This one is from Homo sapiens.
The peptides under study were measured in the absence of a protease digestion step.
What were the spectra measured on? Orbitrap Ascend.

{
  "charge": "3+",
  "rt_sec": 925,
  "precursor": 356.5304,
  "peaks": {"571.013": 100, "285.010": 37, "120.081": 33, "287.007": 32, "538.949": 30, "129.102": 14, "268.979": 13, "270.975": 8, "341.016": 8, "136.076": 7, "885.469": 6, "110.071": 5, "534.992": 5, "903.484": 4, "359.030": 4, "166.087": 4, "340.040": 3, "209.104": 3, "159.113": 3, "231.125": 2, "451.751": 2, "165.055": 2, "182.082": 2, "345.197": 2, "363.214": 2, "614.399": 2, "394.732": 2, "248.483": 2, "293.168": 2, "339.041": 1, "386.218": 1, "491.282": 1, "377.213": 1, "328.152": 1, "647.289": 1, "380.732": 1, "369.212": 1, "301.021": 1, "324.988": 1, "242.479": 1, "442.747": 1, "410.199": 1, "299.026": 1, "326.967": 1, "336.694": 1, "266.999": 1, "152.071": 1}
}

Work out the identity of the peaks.
110.071: Imm-H, 120.081: Imm-F, 129.102: b2++, 166.087: y1, 293.168: b5-NH3++, 345.197: b6++, 386.218: b7-NH3++, 394.732: b7++, 442.747: b8-H2O++, 451.751: b8++, 885.469: b8-NH3

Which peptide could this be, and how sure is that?
KKHAHSVNF [good]

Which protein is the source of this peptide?
PDZ and LIM domain protein 5 (PDLIM5, Q96HC4), residues 588 to 596.

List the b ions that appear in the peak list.
b2, b6, b7 and b8.

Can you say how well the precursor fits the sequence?
m/z (calc) = 356.5297; error = +2.0 ppm.